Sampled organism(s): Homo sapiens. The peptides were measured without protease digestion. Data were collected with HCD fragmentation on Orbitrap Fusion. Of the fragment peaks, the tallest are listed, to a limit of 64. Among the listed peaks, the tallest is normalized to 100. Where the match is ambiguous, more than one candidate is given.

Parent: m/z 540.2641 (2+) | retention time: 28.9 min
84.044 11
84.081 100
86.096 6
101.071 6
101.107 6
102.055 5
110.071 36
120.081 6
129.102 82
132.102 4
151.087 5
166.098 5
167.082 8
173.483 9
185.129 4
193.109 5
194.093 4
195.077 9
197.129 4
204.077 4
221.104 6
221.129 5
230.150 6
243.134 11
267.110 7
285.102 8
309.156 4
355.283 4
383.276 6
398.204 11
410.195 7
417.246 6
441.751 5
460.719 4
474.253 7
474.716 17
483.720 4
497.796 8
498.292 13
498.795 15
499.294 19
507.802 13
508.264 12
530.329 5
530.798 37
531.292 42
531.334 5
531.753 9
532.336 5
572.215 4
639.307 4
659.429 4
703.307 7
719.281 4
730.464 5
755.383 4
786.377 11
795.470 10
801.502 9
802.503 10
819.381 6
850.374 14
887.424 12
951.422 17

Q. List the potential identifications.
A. KTFGTM(+15.99)HEL, 99%

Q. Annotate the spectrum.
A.
* 84.04 = immonium E-H2O
* 84.08 = immonium K-NH3
* 86.10 = immonium L/I
* 101.11 = a1
* 102.06 = immonium E
* 110.07 = immonium H
* 120.08 = immonium F
* 132.10 = y1
* 230.15 = b2
* 243.13 = y2-H2O
* 398.20 = y3
* 410.20 = b7 2+
* 474.72 = b8 2+
* 508.26 = prec-CH4SO 2+
* 531.75 = prec-NH3 2+
* 639.31 = y6-CH4SO
* 703.31 = y6
* 755.38 = b7-CH4SO
* 786.38 = y7-CH4SO
* 819.38 = b7
* 850.37 = y7
* 887.42 = y8-CH4SO
* 951.42 = y8

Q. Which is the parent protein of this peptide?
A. Zinc finger protein ZIC 5 (ZIC5, Q96T25), residues 409 to 417.

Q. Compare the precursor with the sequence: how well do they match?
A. From the calculated m/z, 540.2631, an error of +1.8 ppm follows.

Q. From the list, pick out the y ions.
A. y1, y3, y6, y7 and y8.

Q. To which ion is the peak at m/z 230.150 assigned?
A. Assignment for m/z 230.150: b2, i.e. the first 2 residues (KT), charge 1+.